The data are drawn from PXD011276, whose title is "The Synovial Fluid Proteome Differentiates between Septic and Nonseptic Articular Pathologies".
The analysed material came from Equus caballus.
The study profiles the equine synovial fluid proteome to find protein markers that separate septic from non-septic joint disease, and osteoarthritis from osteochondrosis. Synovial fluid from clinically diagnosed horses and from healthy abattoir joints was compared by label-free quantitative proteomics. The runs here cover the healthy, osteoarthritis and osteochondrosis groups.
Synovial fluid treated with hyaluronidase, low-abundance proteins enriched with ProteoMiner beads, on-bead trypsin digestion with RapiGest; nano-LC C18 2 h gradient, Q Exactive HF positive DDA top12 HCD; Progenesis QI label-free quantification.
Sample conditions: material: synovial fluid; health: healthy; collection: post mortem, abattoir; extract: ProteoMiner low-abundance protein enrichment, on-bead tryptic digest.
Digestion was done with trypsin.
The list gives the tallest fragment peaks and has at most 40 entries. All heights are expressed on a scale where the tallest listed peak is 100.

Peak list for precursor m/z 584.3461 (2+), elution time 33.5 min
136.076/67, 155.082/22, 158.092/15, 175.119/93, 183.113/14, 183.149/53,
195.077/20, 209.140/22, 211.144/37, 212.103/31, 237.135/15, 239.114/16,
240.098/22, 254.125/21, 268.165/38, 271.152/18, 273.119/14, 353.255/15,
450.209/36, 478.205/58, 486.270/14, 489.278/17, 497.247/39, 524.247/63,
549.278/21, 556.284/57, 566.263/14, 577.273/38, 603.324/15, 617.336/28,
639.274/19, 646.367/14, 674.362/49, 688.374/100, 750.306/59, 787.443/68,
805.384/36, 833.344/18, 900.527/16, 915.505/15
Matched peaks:
mz,ion
158.092,y1-NH3
175.119,y1
268.165,b3
489.278,y5
617.336,y6
688.374,y7
787.443,y8
900.527,y9
Best candidate: LGPLVAQAATAR
Certainty: 99%
Next best: -
Modified residues: none; Calculated mass: 1166.6772 Da; Precursor error: +0.4 ppm; Bond coverage: 6 of 11; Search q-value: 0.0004; Protein: Apolipoprotein E (APOE, F6VBP9); Species: Equus caballus; Order taken from the database: L1-P3, A8-A11